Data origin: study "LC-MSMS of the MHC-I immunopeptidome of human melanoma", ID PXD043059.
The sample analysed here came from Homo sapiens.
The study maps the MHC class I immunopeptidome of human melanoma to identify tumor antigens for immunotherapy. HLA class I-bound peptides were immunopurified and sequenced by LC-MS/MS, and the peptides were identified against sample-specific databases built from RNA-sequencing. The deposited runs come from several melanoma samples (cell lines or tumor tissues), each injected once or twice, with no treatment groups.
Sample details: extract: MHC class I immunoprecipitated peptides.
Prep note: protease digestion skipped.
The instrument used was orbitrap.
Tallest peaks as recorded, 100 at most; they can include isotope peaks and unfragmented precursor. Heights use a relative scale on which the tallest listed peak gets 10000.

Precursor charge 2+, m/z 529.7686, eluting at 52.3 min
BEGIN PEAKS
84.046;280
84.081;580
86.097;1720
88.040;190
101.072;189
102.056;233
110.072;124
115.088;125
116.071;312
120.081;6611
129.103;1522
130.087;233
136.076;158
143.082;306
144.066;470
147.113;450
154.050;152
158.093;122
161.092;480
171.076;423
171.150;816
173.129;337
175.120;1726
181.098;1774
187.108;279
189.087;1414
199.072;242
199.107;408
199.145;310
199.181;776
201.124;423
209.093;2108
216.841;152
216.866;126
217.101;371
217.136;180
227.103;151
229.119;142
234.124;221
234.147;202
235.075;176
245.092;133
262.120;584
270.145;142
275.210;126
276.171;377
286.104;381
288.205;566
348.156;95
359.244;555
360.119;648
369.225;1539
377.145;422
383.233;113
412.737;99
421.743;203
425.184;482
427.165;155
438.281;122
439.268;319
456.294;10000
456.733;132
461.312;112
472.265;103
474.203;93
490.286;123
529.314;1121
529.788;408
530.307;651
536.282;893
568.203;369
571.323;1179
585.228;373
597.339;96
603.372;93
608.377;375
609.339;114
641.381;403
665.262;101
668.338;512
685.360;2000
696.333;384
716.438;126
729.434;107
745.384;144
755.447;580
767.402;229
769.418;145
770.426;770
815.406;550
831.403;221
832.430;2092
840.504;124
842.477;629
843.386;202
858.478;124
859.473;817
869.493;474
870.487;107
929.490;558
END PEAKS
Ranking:
1. EPFNDPALR	99%
PTMs: none
Elemental formula: C47H71N13O15
Monoisotopic mass: 1057.5193 Da
Matched intensity: 55%
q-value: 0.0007
Source protein: Cytoplasmic FMR1-interacting protein 1 (CYFIP1, Q7L576)
Organism: Homo sapiens
Precursor neutral mass: 1057.523 Da
Assigned peaks: 175.120 = y(1) +R, 288.205 = y(2) +L, 359.244 = y(3) +A, 456.294 = y(4) +P, 571.323 = y(5) +D, 685.360 = y(6) +N, 832.430 = y(7) +F, 929.490 = y(8) +P, 227.103 = b(2) +EP, 158.093 = y(1)-NH3, 438.281 = y(4)-H2O, 439.268 = y(4)-NH3, 668.338 = y(6)-NH3, 815.406 = y(7)-NH3, 456.733 = y(8)-NH3²⁺, 209.093 = b(2)-H2O, 585.228 = b(5)-H2O, 102.056 = a(1), 199.107 = a(2), 234.124 = int. FN-CO, 262.120 = int. FN, 377.145 = int. FND, 474.203 = int. PFND, 84.046 = immonium E-H2O, 86.097 = immonium L/I, 88.040 = immonium D, 120.081 = immonium F